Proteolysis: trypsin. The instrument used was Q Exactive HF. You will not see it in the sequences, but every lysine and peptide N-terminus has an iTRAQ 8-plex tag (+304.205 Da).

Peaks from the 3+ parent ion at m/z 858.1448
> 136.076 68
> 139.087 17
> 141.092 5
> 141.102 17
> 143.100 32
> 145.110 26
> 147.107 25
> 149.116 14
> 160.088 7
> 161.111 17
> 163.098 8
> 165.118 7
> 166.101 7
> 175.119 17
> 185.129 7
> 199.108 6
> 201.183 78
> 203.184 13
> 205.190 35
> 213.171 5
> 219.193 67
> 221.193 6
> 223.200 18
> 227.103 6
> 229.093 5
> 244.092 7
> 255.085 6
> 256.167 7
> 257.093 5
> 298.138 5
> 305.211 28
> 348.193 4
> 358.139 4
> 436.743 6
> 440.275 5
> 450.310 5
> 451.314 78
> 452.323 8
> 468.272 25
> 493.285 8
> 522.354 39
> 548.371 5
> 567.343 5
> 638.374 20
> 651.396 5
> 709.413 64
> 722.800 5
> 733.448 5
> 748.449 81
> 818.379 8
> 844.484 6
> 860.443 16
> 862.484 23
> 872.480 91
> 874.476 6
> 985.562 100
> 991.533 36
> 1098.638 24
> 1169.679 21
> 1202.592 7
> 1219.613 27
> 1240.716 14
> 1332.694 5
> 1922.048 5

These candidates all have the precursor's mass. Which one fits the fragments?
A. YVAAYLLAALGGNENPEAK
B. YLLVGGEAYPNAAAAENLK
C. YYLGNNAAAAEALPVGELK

Option A: YVAAYLLAALGGNENPEAK. b and y ions matched to peaks: 18 for A, 2 for B and 2 for C.

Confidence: almost certain
What each peak is: [(451.314, "y(1)"), (522.354, "y(2)"), (651.396, "y(3)"), (748.449, "y(4)"), (862.484, "y(5)"), (991.533, "y(6)"), (1219.613, "y(9)"), (1332.694, "y(10)"), (468.272, "b(1)"), (567.343, "b(2)"), (638.374, "b(3)"), (709.413, "b(4)"), (872.480, "b(5)"), (985.562, "b(6)"), (1098.638, "b(7)"), (1169.679, "b(8)"), (1240.716, "b(9)"), (1922.048, "b(16)"), (844.484, "y(5)-H2O"), (1202.592, "y(9)-NH3"), (440.275, "a(1)"), (185.129, "internal LA"), (199.108, "internal PE-CO"), (227.103, "internal PE"), (229.093, "internal GGN"), (244.092, "internal NE"), (298.138, "internal PEA"), (136.076, "Imm-Y"), (305.211, "tag ion")]